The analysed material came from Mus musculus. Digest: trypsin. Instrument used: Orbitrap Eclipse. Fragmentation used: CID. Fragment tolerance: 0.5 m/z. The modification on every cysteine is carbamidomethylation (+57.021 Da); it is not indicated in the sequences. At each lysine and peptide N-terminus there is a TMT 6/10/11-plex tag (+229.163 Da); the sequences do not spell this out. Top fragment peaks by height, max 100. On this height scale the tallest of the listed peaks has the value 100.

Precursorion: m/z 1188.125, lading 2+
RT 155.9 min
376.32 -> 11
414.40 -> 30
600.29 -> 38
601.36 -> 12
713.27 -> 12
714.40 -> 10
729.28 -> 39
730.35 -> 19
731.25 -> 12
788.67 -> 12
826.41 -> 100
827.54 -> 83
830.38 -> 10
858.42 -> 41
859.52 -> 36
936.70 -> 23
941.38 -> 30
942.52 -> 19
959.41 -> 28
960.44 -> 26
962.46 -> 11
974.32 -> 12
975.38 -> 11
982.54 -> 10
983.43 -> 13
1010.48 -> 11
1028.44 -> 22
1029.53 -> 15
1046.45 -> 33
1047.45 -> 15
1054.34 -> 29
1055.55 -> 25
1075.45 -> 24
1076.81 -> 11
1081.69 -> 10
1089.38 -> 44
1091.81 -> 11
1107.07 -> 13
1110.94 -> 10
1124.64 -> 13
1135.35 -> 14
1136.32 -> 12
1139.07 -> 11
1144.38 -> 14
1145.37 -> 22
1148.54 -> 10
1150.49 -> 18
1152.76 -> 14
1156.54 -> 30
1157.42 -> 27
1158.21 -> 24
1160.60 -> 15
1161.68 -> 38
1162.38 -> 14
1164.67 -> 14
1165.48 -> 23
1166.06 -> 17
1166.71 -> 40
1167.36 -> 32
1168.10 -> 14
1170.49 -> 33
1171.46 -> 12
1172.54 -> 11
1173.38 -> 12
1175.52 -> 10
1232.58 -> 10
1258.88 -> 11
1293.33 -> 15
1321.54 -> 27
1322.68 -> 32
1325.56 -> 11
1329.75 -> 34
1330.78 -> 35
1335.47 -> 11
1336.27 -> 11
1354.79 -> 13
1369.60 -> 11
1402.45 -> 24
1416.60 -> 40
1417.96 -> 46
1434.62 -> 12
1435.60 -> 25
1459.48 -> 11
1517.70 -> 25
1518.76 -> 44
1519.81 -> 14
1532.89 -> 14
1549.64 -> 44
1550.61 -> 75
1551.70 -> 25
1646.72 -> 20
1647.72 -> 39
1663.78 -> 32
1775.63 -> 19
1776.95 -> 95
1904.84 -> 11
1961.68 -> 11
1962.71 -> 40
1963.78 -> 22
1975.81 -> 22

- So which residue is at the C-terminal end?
  Arginine (R).

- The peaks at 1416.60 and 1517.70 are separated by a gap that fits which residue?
  The interval measures 101.10 and matches threonine (T), residue mass 101.05.

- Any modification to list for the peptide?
  None.

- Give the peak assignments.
  826.41 y7
1549.64 b11
858.42 b5
1416.60 y12
729.28 b4
600.29 y5 or b3
1330.78 y11 13C
1329.75 y11
1046.45 b7
941.38 y8 or b6-H2O
414.40 b2
1054.34 y9
959.41 b6
1321.54 b9
1517.70 y13
1165.48 a8 or y10-NH3
1028.44 b7-H2O
1646.72 y14
1775.63 y15 or b13
730.35 b4 13C
1047.45 b7 13C
1029.53 b7-H2O 13C
1434.62 b10
713.27 y6
1961.68 y16
830.38 a5
1175.52 b8-H2O

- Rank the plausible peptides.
  ALWEETSFQLDLLQAEPR
Estimated confidence: 99%
Not ruled out: none found

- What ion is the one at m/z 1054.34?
  Ion: y9. m/z: 1054.34. Corresponds to the last 9 residues (LDLLQAEPR), charge 1+.

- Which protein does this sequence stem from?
  Phosphoribosylformylglycinamidine synthase (Pfas, Q5SUR0), residues 1008 to 1025.

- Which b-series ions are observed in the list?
  b2, b4, b5, b6, b7, b9, b10 and b11.